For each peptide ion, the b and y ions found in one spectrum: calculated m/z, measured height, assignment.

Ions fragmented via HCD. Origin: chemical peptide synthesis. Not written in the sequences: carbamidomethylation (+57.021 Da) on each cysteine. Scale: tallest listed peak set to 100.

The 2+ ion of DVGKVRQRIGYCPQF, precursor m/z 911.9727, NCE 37
215.10 4 b2
294.14 7 y2
391.20 38 y3
470.28 10 b8^2
499.29 5 b5
551.23 9 y4
636.86 15 b11^2
655.39 8 b6
716.88 10 b12^2
765.40 7 b13^2
804.92 10 y13^2
829.43 10 b14^2
854.46 100 y14^2

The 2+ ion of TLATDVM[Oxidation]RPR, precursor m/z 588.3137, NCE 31
175.12 18 y1
215.14 90 b2
272.17 44 y2
286.18 27 b3
337.69 100 y5^2
387.22 4 b4
395.21 7 y6^2
428.27 8 y3
445.73 13 y7^2
481.25 33 y8^2
502.25 19 b5
537.79 12 y9^2
575.31 6 y4
674.38 15 y5
789.40 8 y6
890.45 10 y7
904.46 8 b8
961.49 19 y8

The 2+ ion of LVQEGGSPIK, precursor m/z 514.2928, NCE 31
147.11 25 y1
213.16 51 b2
251.16 2 y5^2
260.20 3 y2
279.67 1 y6^2
341.22 18 b3
357.25 26 y3
408.22 22 y8^2
444.28 6 y4
457.75 9 y9^2
470.26 5 b4
501.30 8 y5
558.32 63 y6
671.34 2 b7
687.37 65 y7
815.43 100 y8
914.49 16 y9